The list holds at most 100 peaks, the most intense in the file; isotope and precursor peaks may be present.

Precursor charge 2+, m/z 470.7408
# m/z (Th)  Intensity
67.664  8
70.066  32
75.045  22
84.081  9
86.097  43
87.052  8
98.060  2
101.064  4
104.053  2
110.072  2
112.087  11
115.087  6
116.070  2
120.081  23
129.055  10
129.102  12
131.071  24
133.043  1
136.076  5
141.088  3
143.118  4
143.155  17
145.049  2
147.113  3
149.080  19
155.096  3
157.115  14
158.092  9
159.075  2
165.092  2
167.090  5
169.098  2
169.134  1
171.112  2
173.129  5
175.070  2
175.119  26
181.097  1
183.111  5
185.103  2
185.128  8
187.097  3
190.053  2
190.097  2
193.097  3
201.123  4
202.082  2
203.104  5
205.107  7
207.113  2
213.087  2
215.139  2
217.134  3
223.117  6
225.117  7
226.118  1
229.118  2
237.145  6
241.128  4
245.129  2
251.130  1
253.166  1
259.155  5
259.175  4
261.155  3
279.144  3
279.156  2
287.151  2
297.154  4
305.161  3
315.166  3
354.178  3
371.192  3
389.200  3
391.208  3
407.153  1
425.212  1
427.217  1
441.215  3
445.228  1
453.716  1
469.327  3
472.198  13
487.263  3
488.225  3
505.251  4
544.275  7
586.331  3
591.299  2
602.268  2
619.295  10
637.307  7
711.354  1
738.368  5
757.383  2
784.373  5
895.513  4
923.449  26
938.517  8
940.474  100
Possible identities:
1) RFSNNFR - 90%
Modified residues: none | Theoretical neutral mass: 939.4675 Da | Explained intensity: 31% | Cleavages seen: 6 of 6 | Observed mass: 939.467 Da | Order taken from the database: none
Assignments: 175.119 y(1), 637.307 y(5), 784.373 y(6), 391.208 b(3), 505.251 b(4), 619.295 b(5), 158.092 y(1)-NH3, 305.161 y(2)-NH3, 287.151 b(2)-NH3, 488.225 b(4)-NH3, 602.268 b(5)-NH3, 591.299 a(5), 940.474 parent, 112.087 immonium R-NH3, 120.081 immonium F

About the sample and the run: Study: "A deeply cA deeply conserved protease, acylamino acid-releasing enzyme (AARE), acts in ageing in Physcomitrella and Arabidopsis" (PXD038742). The sample: organism: Physcomitrella patens. Cleaved with trypsin. Mass spectrometer used: Q Exactive.